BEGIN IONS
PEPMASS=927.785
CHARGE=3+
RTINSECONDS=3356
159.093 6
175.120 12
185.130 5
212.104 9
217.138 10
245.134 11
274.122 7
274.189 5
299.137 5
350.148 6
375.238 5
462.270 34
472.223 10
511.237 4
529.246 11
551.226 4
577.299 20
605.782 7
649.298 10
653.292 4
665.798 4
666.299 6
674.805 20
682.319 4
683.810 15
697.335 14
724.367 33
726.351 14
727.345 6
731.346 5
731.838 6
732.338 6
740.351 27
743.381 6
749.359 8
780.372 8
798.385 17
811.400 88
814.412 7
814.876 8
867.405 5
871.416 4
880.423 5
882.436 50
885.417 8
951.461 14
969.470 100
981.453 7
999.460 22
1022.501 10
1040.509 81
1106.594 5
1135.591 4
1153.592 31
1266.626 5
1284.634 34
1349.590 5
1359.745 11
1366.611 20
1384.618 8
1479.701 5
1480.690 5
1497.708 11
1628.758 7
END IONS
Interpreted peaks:
969.470	y9
811.400	y7
1040.509	y10
882.436	y8
462.270	y4
1284.634	y12
724.367	y6
1153.592	y11
999.460	b10
1366.611	b14-H2O
577.299	y5
798.385	b8
697.335	b7
951.461	y9-H2O
175.120	y1
529.246	b5
245.134	IM internal
1497.708	b15
1022.501	y10-H2O
472.223	b4
217.138	IM-CO internal
212.104	NP internal
1384.618	b14
780.372	b8-H2O
885.417	b9
981.453	b10-H2O
1628.758	b16
274.122	b2
159.093	imm(W)
1480.690	b15-NH3
1479.701	b15-H2O
185.130	LA internal
867.405	b9-H2O
299.137	SNP internal
274.189	y2
1266.626	y12-H2O
375.238	y3
1135.591	y11-H2O
511.237	b5-H2O
Candidate sequences: {"WSPTGPATSNPNSSIMLASASFDSTVR": "98%"}
Mods: none; Elemental formula: C119H185N33O42S; Intensity explained: 79%; Bond coverage: 20 of 26; Protein's organism: Homo sapiens; Neutral mass: 2780.333 Da; Stretches of unproven order: W1-S2, P3-T4, P6-A7, P11-S14

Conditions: The sample originates from Homo sapiens. The protein sample was treated with trypsin for digestion. Note that fragmentation was by HCD.